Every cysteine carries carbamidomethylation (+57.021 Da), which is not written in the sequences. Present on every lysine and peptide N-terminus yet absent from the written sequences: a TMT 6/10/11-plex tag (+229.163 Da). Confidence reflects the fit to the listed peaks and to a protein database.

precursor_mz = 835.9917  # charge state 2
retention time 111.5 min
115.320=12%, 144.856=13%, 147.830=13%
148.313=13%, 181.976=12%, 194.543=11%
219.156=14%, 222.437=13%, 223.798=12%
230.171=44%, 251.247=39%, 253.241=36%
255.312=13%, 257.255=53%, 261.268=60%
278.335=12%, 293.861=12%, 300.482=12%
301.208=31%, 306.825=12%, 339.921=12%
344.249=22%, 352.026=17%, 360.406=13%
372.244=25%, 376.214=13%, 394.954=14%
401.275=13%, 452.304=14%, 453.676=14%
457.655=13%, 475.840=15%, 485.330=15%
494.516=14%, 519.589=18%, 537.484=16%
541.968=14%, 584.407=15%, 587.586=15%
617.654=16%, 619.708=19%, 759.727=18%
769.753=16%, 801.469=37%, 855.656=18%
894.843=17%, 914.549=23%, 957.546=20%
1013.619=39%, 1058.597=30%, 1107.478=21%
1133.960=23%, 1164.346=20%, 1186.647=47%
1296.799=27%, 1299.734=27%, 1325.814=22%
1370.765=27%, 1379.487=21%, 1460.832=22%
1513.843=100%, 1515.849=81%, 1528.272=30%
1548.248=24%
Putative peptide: AALQTSLVIQQNR
Confidence in the match: 99%
Monoisotopic mass: 1669.9678 Da
Cleavages seen: 8 of 12
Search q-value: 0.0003
Protein match: Radial spoke head protein 9 homolog (MGAL_10B012726, A0A8B6GLW0)
Residues: 68-80
Taxon: Mytilus galloprovincialis
Explained peaks: 957.546 is y8, 1058.597 is y9 +T, 1186.647 is y10 +Q, 1299.734 is y11 +L, 1370.765 is y12 +A, 301.208 is b1 +A, 372.244 is b2 +A, 485.330 is b3 +L, 801.469 is b6 +QTS, 914.549 is b7 +L, 1013.619 is b8 +V, 344.249 is a2, 230.171 is whole tag

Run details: The biological material was derived from Mytilus galloprovincialis. Sample details: run type: fraction series; material: gills; mixed conditions: control, solvent control (acetone) and TDCPP 10 µg/L at 7 and 28 days; extract: high pH reversed-phase peptide fraction; fraction: fraction 8. Peptides were generated by digestion with trypsin. These spectra were measured on LTQ Orbitrap Elite.